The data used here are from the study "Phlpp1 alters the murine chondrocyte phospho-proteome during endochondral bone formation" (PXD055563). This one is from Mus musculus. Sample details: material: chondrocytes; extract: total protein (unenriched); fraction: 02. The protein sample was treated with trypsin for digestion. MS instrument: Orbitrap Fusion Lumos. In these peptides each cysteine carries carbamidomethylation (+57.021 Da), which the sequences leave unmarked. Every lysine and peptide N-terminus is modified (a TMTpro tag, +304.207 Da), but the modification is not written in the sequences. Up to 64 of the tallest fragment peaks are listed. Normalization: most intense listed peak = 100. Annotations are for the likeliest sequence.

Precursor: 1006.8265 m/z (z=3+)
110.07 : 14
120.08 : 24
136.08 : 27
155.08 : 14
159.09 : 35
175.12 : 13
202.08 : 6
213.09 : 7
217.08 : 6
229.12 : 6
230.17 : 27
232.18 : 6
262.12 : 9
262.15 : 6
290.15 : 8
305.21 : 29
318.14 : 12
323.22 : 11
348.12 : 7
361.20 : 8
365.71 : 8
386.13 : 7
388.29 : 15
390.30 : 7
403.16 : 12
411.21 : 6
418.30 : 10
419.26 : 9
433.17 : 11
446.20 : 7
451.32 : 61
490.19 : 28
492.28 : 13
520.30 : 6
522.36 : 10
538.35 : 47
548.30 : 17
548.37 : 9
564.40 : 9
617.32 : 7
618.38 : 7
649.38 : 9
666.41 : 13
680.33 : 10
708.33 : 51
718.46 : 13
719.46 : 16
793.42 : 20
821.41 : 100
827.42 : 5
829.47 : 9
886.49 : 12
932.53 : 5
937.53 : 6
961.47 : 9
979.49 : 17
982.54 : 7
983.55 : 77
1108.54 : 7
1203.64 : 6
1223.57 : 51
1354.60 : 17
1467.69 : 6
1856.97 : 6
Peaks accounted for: 451.32 (y1 +K), 538.35 (y2 +S), 666.41 (y3 +Q), 829.47 (y4 +Y), 886.49 (y5 +G), 983.55 (y6 +P), 492.28 (y6²⁺), 1203.64 (y8 +GY), 419.26 (b1 +N), 548.30 (b2 +E), 708.33 (b3 +C), 821.41 (b4 +L), 1108.54 (b6 +WT), 1223.57 (b7 +D), 1354.60 (b8 +M), 1467.69 (b9 +L), 649.38 (y3-NH3), 520.30 (a2), 680.33 (a3), 793.42 (a4), 155.08 (internal PG), 202.08 (internal SN), 217.08 (internal TD), 262.12 (internal NF), 318.14 (internal GYP), 348.12 (internal TDM), 403.16 (internal ECL), 446.20 (internal MLSN), 120.08 (imm(F)), 136.08 (imm(Y)), 159.09 (imm(W)), 305.21 (cleaved tag)
Best hit: NECLWTDMLSNFGYPGYQSK
P(correct): 0.99
Chemical formula: C123[13C]14H202N28[15N]4O40S2
Theoretical neutral mass: 3017.4549 Da
Error: +0.9 ppm
Bonds covered: 15 of 19
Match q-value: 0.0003
Protein match: Metalloproteinase inhibitor 3 (Timp3, P39876)
Residues whose order the peaks leave open: W5-T6, S10-F12, G13-Y14